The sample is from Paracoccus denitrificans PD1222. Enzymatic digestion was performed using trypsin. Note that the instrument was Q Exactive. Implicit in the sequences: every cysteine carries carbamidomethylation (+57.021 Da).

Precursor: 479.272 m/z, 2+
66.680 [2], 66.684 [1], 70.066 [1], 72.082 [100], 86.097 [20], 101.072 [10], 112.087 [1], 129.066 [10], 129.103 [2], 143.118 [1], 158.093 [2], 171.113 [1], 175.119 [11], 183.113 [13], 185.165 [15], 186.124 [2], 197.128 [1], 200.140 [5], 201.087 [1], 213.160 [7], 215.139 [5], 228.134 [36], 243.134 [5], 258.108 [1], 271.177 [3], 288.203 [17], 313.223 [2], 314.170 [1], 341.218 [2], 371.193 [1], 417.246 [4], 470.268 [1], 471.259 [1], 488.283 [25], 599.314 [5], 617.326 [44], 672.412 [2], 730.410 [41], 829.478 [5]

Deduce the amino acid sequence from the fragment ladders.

From precursor m/z 479.272 and charge 2+, the neutral mass comes to 956.529 Da.

y ions in order from the C-terminus, measured from water plus a proton (19.018):
y1 175.119: +156.101 = R
y2 288.203: +113.084 = L/I
y3 417.246: +129.043 = E
y4 488.283: +71.037 = A
y5 617.326: +129.043 = E
y6 730.410: +113.084 = L/I
y7 829.478: +99.068 = V
What is left from the last y ion to MH+: 128.06 = maybe Q, or A + G; order not shown

From the N-terminus, the b series, with one proton (1.007) as its origin:
b(n) 129.066: +128.059 = maybe Q, or A + G; order not shown
b(n) 228.134: +99.068 = V
b(n) 341.218: +113.084 = L/I

These steps get as far as <128.059>VLEAELR, leaving the gaps open. L is written for L/I.

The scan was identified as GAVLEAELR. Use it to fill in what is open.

128.059: GA, 128.059 by calculation
The whole peptide comes to 956.529 Da, against 956.529 measured.

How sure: confident
Ions assigned:
imm(V): 72.08
imm(L/I): 86.10
a2: 101.07
imm(R-17): 112.09
b2: 129.07
internal AV-28: 143.12
y1-17: 158.09
internal AV: 171.11
y1: 175.12
internal VL-28: 185.17
a3: 200.14
internal EA: 201.09
internal VL: 213.16
internal LE-28: 215.14
b3: 228.13
internal LE: 243.13
y2-17: 271.18
y2: 288.20
a4: 313.22
internal LEA: 314.17
b4: 341.22
y3: 417.25
y4-17: 471.26
y4: 488.28
y5-18: 599.31
y5: 617.33
y6: 730.41
y7: 829.48